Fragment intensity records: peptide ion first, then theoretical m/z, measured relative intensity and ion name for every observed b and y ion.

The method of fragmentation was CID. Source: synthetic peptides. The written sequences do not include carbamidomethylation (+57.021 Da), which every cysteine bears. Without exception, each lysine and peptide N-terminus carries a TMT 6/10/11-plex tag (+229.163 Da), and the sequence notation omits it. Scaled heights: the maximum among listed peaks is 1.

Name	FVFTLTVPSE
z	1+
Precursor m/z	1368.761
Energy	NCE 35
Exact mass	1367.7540
Peak m/z,Int.,annotation
476.307,0.061,b2
623.375,0.091,b3
724.423,0.182,b4
837.507,0.424,b5
938.555,0.576,b6
1037.623,1.000,b7
1221.708,0.030,b9

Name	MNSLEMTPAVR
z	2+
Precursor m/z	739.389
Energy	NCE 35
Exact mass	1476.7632
Peak m/z,Int.,annotation
274.187,0.015,y2
345.224,0.015,y3
361.211,0.246,b1
402.208,0.077,y7^2
442.277,0.308,y4
475.254,0.246,b2
502.266,0.015,y9^2
543.325,0.169,y5
559.287,0.446,y10^2
562.286,0.277,b3
674.365,0.785,y6
675.370,0.477,b4
803.408,0.323,y7
804.412,1.000,b5
916.492,0.246,y8
935.453,0.354,b6
1003.524,0.323,y9
1036.500,0.738,b7
1117.567,0.569,y10
1133.553,0.046,b8
1204.590,0.200,b9
1303.659,0.415,b10

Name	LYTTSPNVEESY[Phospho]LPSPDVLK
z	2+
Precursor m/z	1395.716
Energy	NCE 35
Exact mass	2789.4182
Peak m/z,Int.,annotation
489.360,0.090,y2
506.318,0.090,b2
588.428,0.320,y3
607.365,0.090,b3
703.455,0.030,y4
708.413,0.160,b4
778.894,0.060,y11^2
795.445,0.350,b5
800.508,0.490,y5
887.540,0.070,y6
892.498,0.050,b6
949.971,0.030,y14^2
984.593,1.000,y7
998.497,0.040,y15^2
1006.541,0.110,b7
1042.014,0.020,y16^2
1092.537,0.030,y17^2
1097.677,0.340,y8
1105.609,0.230,b8
1224.593,0.060,y19^2
1234.652,0.190,b9
1340.706,0.150,y9
1363.694,0.330,b10
1427.739,0.140,y10
1450.726,0.070,b11
1556.781,0.030,y11
1685.824,0.040,y12
1693.756,0.080,b12
1784.892,0.040,y13
1806.840,0.350,b13
1898.935,0.130,y14
1903.893,0.010,b14
1990.925,0.040,b15
1995.988,0.180,y15

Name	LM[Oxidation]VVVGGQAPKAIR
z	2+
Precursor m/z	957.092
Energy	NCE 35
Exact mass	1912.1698
Peak m/z,Int.,annotation
688.427,0.250,b4
787.495,0.500,b5
813.551,0.500,y5
1069.668,0.250,y8
1126.689,1.000,y9
1225.758,0.750,y10
1324.826,0.500,y11
1423.895,0.250,y12

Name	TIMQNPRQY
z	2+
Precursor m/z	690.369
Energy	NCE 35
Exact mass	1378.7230
Peak m/z,Int.,annotation
310.140,0.030,y2
331.218,0.240,b1
444.302,0.230,b2
466.241,0.050,y3
535.803,1.000,b7^2
563.294,0.390,y4
575.342,0.260,b3
599.832,0.870,b8^2
677.337,0.130,y5
703.401,0.260,b4
805.395,0.170,y6
817.444,0.870,b5
914.497,0.040,b6
936.436,0.420,y7
1049.520,0.310,y8
1070.598,0.030,b7

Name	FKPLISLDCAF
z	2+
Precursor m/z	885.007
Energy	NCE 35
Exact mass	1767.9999
Peak m/z,Int.,annotation
377.239,0.020,b1
512.181,0.020,y4
529.362,0.100,b5^2
572.878,0.100,b6^2
625.265,0.010,y5
629.420,0.140,b7^2
686.934,1.000,b8^2
712.297,0.030,y6
734.497,0.150,b2
766.949,0.470,b9^2
802.468,0.250,b10^2
825.381,0.020,y7
831.549,0.030,b3
944.633,0.060,b4
1035.518,0.050,y9
1057.717,0.130,b5
1144.749,0.040,b6
1257.833,0.070,b7
1372.860,0.010,b8
1392.776,0.010,y10

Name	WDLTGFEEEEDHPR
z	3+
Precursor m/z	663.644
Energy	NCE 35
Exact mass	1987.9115
Peak m/z,Int.,annotation
205.119,0.093,y3^2
272.172,0.556,y2
391.675,0.167,y6^2
409.231,0.426,y3
416.250,0.074,b1
456.196,0.130,y7^2
520.718,0.148,y8^2
524.258,0.222,y4
531.276,0.444,b2
594.252,0.204,y9^2
622.763,0.056,y10^2
644.361,0.407,b3
653.300,0.629,y5
673.286,0.037,y11^2
729.828,0.241,y12^2
745.408,0.611,b4
782.343,0.556,y6
787.342,0.074,y13^2
802.430,1.000,b5
859.381,0.648,b12^2
907.907,0.111,b13^2
911.385,0.463,y7
949.498,0.611,b6
1040.428,0.315,y8
1078.541,0.278,b7
1207.583,0.093,b8
1244.518,0.019,y10
1336.626,0.037,b9
1465.668,0.074,b10
1580.695,0.315,b11

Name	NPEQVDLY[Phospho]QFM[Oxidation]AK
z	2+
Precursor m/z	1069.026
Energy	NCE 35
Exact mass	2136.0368
Peak m/z,Int.,annotation
344.213,0.470,b1
376.276,0.280,y1
441.266,0.020,b2
447.313,0.200,y2
570.308,0.310,b3
594.348,0.090,y3
670.812,0.060,y8^2
698.367,0.480,b4
720.346,0.030,y9^2
741.417,0.100,y4
784.375,0.010,y10^2
797.435,0.620,b5
848.896,0.050,y11^2
869.475,0.160,y5
897.423,0.200,y12^2
912.462,1.000,b6
1025.547,0.420,b7
1112.505,0.180,y6
1225.589,0.550,y7
1268.576,0.120,b8
1340.616,0.410,y8
1396.635,0.080,b9
1439.684,0.200,y9
1543.703,0.110,b10
1567.743,0.010,y10
1690.739,0.040,b11
1696.786,0.120,y11
1761.776,0.100,b12
1793.838,0.230,y12

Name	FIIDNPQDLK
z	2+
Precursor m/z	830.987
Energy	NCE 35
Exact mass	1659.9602
Peak m/z,Int.,annotation
376.276,0.140,y1
377.239,0.210,b1
472.274,0.030,y6^2
489.360,0.610,y2
490.323,0.330,b2
529.788,0.060,y7^2
586.330,0.020,y8^2
603.407,0.160,b3
604.387,0.120,y3
642.872,0.030,y9^2
718.434,1.000,b4
732.445,0.070,y4
832.477,0.020,b5
929.529,0.020,b6
943.541,0.730,y6
1057.588,0.040,b7
1058.568,0.200,y7
1171.652,0.170,y8
1172.615,0.500,b8
1284.736,0.100,y9
1285.699,0.110,b9

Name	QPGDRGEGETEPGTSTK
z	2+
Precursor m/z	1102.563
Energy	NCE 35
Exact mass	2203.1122
Peak m/z,Int.,annotation
358.229,0.090,b1
376.276,0.060,y1
477.323,0.060,y2
564.355,0.070,y3
627.330,0.250,b4
628.807,0.040,b10^2
665.403,0.040,y4
693.328,0.020,b11^2
722.425,0.030,y5
741.855,0.030,b12^2
783.431,0.070,b5
789.402,0.540,y13^2
819.477,1.000,y6
820.889,0.210,b14^2
840.453,0.020,b6
846.916,0.020,y14^2
864.405,0.010,b15^2
914.929,0.080,b16^2
923.953,0.430,y16^2
948.520,0.040,y7
969.495,0.260,b7
1026.517,0.030,b8
1049.568,0.190,y8
1155.559,0.200,b9
1178.610,0.010,y9
1235.632,0.260,y10
1256.607,0.050,b10
1364.674,0.010,y11
1385.649,0.750,b11
1421.696,0.130,y12
1482.702,0.020,b12
1539.724,0.030,b13
1577.797,0.270,y13
1640.771,0.030,b14
1692.824,0.020,y14
1727.803,0.030,b15
1828.851,0.030,b16
1846.898,0.170,y16

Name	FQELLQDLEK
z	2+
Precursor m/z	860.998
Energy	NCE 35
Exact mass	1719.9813
Peak m/z,Int.,annotation
376.276,0.340,y1
377.239,0.130,b1
487.790,0.020,y6^2
505.318,0.290,y2
618.402,0.960,y3
634.340,0.520,b3
733.429,0.260,y4
747.424,0.630,b4
974.572,0.340,y6
988.567,0.240,b6
1087.656,0.340,y7
1103.593,1.000,b7
1216.699,0.270,y8
1344.757,0.180,y9
1345.720,0.310,b9

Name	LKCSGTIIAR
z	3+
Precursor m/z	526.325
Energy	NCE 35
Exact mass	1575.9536
Peak m/z,Int.,annotation
175.119,0.200,y1
246.156,0.020,y2
315.700,0.040,y6^2
343.254,0.070,b1
350.760,0.080,b2^2
359.240,0.040,y3
430.775,0.080,b3^2
439.232,0.030,y8^2
472.324,0.080,y4
474.291,0.080,b4^2
502.802,0.120,b5^2
553.326,0.460,b6^2
573.372,0.070,y5
609.868,1.000,b7^2
617.861,0.380,y9^2
630.393,0.150,y6
666.410,0.550,b8^2
700.512,0.030,b2
701.928,0.470,b9^2
717.425,0.050,y7
877.456,0.080,y8

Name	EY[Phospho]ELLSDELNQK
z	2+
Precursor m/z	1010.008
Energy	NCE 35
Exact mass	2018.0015
Peak m/z,Int.,annotation
359.213,0.080,b1
376.276,0.310,y1
488.269,0.010,y6^2
504.334,0.150,y2
602.242,0.080,b2
618.377,0.260,y3
731.461,0.630,y4
844.369,0.480,b4
860.504,1.000,y5
957.453,0.790,b5
975.531,0.320,y6
1044.485,0.150,b6
1062.563,0.740,y7
1159.512,0.890,b7
1175.647,0.340,y8
1288.555,0.490,b8
1401.639,0.160,b9
1417.774,0.090,y10
1515.682,0.140,b10
1643.740,0.200,b11
1660.803,0.080,y11